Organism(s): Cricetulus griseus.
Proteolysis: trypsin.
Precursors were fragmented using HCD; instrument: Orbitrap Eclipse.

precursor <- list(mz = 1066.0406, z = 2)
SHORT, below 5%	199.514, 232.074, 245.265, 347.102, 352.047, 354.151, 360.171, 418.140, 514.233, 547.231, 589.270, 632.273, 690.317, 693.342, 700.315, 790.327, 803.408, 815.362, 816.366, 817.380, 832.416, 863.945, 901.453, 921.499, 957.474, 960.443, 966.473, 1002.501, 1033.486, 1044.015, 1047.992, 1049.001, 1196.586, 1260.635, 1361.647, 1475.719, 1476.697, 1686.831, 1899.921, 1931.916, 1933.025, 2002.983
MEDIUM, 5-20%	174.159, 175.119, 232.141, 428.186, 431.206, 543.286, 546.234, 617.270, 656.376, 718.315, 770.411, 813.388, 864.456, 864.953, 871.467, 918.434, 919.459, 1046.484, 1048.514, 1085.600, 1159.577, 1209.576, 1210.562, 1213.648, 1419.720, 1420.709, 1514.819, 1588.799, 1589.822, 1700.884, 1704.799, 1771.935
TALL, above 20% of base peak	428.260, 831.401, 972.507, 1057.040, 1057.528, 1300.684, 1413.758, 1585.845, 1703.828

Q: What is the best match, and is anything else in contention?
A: KAC(+57.02)ADATLSQITTNIDPVGR
Estimated confidence: 0.99

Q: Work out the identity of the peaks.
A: 175.119 (y1), 232.141 (y2), 428.260 (y4), 543.286 (y5), 656.376 (y6), 770.411 (y7), 871.467 (y8), 972.507 (y9), 1085.600 (y10), 1213.648 (y11), 1300.684 (y12), 1413.758 (y13), 1514.819 (y14), 1585.845 (y15), 1700.884 (y16), 1771.935 (y17), 1931.916 (y18), 966.473 (y18²⁺), 2002.983 (y19), 360.171 (b3), 431.206 (b4), 546.234 (b5), 617.270 (b6), 718.315 (b7), 831.401 (b8), 918.434 (b9), 1046.484 (b10), 1159.577 (b11), 1260.635 (b12), 1361.647 (b13), 1475.719 (b14), 1588.799 (b15), 1703.828 (b16), 1899.921 (b18), 957.474 (y18-H2O²⁺), 700.315 (b7-H2O), 813.388 (b8-H2O), 1686.831 (b16-NH3), 803.408 (a8), 1057.040 (precursor-H2O²⁺), 1057.528 (precursor-NH3²⁺), 232.074 (internal AC(+57.02)), 347.102 (internal C(+57.02)AD), 418.140 (internal AC(+57.02)AD)

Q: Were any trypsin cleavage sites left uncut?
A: Missed cleavages: 1; C-terminal to K1.

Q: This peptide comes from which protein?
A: Guanine nucleotide binding protein (G protein), beta 1 (Gnb1, G3I1X8), residues 23 to 42.